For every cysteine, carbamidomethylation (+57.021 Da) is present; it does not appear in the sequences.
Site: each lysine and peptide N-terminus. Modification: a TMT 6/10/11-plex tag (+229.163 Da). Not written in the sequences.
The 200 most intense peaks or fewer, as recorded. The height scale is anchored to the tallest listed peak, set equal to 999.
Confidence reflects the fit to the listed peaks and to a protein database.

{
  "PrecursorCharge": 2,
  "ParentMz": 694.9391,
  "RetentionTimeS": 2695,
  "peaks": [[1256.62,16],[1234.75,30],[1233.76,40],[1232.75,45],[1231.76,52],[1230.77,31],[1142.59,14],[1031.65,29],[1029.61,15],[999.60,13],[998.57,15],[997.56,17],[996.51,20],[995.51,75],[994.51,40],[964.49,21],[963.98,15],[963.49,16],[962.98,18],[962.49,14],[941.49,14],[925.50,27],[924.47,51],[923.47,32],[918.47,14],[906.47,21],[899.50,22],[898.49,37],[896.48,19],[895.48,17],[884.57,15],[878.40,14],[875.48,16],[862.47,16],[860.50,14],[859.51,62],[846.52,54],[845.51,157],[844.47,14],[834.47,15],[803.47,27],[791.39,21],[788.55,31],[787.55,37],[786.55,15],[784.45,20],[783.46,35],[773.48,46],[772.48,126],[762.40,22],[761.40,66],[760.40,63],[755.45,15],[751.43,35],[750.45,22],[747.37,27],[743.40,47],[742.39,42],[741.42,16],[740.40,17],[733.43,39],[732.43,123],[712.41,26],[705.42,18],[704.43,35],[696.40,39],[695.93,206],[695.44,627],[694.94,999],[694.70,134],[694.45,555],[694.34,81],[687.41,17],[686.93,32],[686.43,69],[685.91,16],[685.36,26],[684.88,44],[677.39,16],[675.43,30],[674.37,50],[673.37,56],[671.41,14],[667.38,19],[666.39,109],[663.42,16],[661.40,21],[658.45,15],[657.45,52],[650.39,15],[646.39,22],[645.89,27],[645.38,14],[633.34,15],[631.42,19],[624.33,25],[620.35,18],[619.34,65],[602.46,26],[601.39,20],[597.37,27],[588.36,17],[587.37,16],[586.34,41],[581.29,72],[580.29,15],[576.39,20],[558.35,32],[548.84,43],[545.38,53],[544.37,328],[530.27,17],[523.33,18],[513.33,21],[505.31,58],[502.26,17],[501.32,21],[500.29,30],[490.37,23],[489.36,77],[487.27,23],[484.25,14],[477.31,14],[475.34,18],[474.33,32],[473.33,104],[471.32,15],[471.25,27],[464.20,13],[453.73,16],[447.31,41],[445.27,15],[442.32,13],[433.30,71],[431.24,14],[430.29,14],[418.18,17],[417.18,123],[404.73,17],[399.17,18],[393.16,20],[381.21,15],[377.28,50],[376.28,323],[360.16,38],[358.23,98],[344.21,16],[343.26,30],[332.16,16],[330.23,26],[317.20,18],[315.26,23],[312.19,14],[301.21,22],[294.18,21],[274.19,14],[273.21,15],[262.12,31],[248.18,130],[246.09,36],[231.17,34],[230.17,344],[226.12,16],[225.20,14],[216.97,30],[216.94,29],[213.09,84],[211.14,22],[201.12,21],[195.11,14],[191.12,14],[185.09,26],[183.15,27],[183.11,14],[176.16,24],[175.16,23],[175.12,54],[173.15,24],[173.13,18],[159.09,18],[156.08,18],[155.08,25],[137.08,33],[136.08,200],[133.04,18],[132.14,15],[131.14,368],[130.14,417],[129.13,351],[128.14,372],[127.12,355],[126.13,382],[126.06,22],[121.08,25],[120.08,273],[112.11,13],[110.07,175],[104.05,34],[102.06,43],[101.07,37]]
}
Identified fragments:
- 376.28: y(1)+ +K
- 447.31: y(2)+ +A
- 544.37: y(3)+ +P
- 657.45: y(4)+ +I
- 884.57: y(6)+ +NL
- 1031.65: y(7)+ +F
- 358.23: b(1)+ +Q
- 619.34: b(3)+ +FN
- 732.43: b(4)+ +L
- 845.51: b(5)+ +I
- 430.29: y(2)-NH3+
- 330.23: a(1)+
- 704.43: a(4)+
- 686.43: prec-NH3++
- 694.94: prec++
- 101.07: Imm-Q
- 120.08: Imm-F
- 230.17: intact tag
- 126.13: reporter
- 127.12: reporter
- 128.14: reporter
- 129.13: reporter
- 130.14: reporter
- 131.14: reporter
- 121.08: Imm-F isotope
- 132.14: reporter isotope
- 231.17: intact tag isotope
- 377.28: y(1)+ isotope
- 620.35: b(3)+ isotope
- 658.45: y(4)+ isotope
- 686.93: prec-NH3++ isotope
- 695.44: prec++ isotope
- 733.43: b(4)+ isotope
- 846.52: b(5)+ isotope
Proposed peptides: {"QFNLIPAK": 0.99}
Calculated monoisotopic mass: 1387.8593 Da
Precursor error: +3.1 ppm
Share of listed intensity explained: 51%
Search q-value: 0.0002
Neutral mass: 1387.864 Da
Order not fixed by the main ion series: none
Probable second peptide in the scan: AISSYFVSTM[Oxidation]SSSIK [z=3] - y(2)+ 489.36, b(3)+ 501.32, y(3)+ 576.39, b(4)+ 588.36, b(5)+ 751.43, b(6)+ 898.49, b(7)+ 997.56

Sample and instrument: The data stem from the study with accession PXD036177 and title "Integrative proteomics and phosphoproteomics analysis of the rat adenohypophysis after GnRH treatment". Sample organism: Rattus norvegicus. Sample details: material: adenohypophysis; multiplexed conditions: negative control and GnRH (gonadorelin) treated. The digesting enzyme was trypsin. MS/MS on Q Exactive HF, fragmentation by HCD.